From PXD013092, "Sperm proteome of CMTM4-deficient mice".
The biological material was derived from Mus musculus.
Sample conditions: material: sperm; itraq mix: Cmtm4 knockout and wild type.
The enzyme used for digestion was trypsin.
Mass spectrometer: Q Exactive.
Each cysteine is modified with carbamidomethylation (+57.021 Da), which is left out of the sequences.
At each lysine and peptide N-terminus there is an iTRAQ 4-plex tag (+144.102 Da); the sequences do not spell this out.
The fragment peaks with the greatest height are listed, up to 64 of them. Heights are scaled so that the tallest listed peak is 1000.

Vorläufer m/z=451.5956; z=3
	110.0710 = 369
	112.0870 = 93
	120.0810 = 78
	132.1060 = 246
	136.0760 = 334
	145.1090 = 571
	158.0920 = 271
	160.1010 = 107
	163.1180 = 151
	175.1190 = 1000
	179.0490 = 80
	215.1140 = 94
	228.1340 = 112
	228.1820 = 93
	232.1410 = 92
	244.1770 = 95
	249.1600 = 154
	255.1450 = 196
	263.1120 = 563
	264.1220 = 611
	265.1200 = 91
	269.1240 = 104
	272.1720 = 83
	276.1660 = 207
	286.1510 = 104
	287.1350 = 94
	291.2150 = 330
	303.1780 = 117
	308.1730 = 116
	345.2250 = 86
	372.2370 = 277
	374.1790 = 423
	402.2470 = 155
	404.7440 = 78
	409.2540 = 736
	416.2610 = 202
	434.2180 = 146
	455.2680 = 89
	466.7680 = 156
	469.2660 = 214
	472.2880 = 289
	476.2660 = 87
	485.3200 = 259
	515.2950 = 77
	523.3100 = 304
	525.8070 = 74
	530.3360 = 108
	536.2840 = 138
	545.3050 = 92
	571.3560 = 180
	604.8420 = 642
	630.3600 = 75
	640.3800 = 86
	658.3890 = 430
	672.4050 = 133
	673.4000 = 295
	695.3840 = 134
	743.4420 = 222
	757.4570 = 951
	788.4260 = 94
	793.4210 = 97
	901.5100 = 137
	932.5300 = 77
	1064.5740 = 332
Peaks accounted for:
| m/z | ion |
|---|---|
| 175.12 | y1 +R |
| 232.14 | y2 +G |
| 303.18 | y3 +A |
| 416.26 | y4 +L |
| 545.31 | y5 +E |
| 409.25 | y6(2+) +K |
| 932.53 | y7 +D |
| 466.77 | y7(2+) |
| 523.31 | y8(2+) +L |
| 308.17 | b1 +Y |
| 536.28 | b3 +LD |
| 404.74 | b4(2+) +K |
| 469.27 | b5(2+) +E |
| 525.81 | b6(2+) +L |
| 158.09 | y1-17 |
| 215.11 | y2-17 |
| 286.15 | y3-17 |
| 630.36 | int. LDKE |
| 112.09 | immonium R-17 |
| 136.08 | immonium Y |
| 145.11 | cleaved tag |
Assignment: YLDKELAGR
ID confidence: 99%
Other possibilities: n/a
Modified residues: only the fixed ones
Calculated monoisotopic mass: 1351.7703 Da
Cleavages seen: 8 of 8
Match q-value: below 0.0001
Protein match: Golgi-associated PDZ and coiled-coil motif-containing protein (Gopc, Q8BH60)
Position in protein: 210-218
Precursor neutral mass: 1351.765 Da
Residues whose order the peaks leave open: none